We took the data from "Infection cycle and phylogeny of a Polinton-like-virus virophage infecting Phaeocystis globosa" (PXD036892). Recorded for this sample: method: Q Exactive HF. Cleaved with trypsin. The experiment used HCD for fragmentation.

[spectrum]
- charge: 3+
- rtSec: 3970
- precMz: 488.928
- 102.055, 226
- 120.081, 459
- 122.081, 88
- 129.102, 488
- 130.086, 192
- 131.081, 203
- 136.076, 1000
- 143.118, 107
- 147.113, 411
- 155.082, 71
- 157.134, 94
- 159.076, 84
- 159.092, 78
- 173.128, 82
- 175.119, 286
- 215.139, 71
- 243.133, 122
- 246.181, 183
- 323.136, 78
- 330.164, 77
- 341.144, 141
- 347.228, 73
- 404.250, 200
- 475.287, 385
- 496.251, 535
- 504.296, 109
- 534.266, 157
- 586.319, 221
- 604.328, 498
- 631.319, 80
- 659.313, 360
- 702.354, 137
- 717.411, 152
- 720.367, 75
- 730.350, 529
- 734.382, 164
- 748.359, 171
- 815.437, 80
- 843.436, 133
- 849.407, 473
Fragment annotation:
* 147.11 = y1
* 246.18 = y2
* 347.23 = y3
* 404.25 = y4
* 475.29 = y5
* 604.33 = y6
* 717.41 = y7
* 748.36 = b6
* 129.10 = y1-18
* 130.09 = y1-17
* 586.32 = y6-18
* 496.25 = b4-18
* 659.31 = b5-18
* 730.35 = b6-18
* 843.44 = b7-18
* 102.06 = a1
* 330.16 = a3
* 720.37 = a6
* 131.08 = int(GT-28)
* 159.08 = int(GT)
* 215.14 = int(IE-28)
* 243.13 = int(IE)
* 504.30 = int(IRYA)
* 136.08 = imm(Y)
Sequence: EDIRYAIEAGTVK
Assignment confidence: 0.99
Formula: C64H105N17O22; Share of listed intensity explained: 72%; Bonds covered: 7 of 12; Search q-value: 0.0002; Precursor neutral mass: 1463.762 Da; Residues the ladder does not order: E1-A6